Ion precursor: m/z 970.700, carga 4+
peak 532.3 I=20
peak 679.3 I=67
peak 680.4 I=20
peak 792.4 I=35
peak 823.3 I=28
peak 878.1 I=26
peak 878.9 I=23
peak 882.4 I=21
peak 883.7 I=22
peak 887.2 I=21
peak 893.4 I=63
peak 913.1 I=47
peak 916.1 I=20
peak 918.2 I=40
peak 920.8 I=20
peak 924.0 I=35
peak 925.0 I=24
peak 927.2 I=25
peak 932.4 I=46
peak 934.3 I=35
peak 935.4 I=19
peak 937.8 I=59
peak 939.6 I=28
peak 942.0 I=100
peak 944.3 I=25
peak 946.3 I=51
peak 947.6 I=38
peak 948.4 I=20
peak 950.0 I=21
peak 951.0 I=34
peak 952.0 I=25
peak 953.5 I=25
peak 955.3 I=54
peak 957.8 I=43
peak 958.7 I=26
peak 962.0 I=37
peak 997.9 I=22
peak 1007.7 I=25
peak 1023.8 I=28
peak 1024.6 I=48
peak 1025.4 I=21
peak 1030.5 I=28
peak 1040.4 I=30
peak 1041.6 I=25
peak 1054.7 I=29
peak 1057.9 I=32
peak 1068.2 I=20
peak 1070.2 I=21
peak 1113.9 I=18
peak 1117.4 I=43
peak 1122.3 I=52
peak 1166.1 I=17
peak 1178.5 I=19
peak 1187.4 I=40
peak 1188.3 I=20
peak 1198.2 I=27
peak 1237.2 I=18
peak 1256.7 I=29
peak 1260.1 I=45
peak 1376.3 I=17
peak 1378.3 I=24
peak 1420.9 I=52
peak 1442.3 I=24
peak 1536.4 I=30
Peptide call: RIEGGSS(ph)NVFSM(ox)FEQTQIQEFKEAFTIM(ox)DQNR
ID confidence: 40%
Alternative assignments: RIEGGS(ph)SNVFSM(ox)FEQTQIQEFKEAFTIM(ox)DQNR (40%); RIEGGSSNVFS(ph)M(ox)FEQTQIQEFKEAFTIM(ox)DQNR (10%)
Positional isomers that this scan does not fully resolve.
Protein's organism: Mus musculus | Neutral mass: 3878.771 Da
Annotation for the first candidate:
532.3: y4
679.3: y5
680.4: y5 13C
792.4: y6
882.4: b9-H3PO4
883.7: b15^2+ or y21-H2O^3+
893.4: y7
924.0: b23^3+
934.3: b16^2+
946.3: p-H3PO4^4+
947.6: b24^3+
997.9: b17^2+
1007.7: y16^2+
1040.4: y8
1041.6: y8 13C
1054.7: b18^2+
1057.9: y17^2+
1122.3: y18^2+
1256.7: b21^2+
1260.1: y20^2+
1376.3: b23-H2O^2+
1420.9: b24^2+

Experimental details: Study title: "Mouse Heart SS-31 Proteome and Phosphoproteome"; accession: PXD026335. This sample is of Mus musculus origin. The peptides result from digestion with trypsin. Fragmentation technique: CID. Fragment tolerance: 0.5 m/z.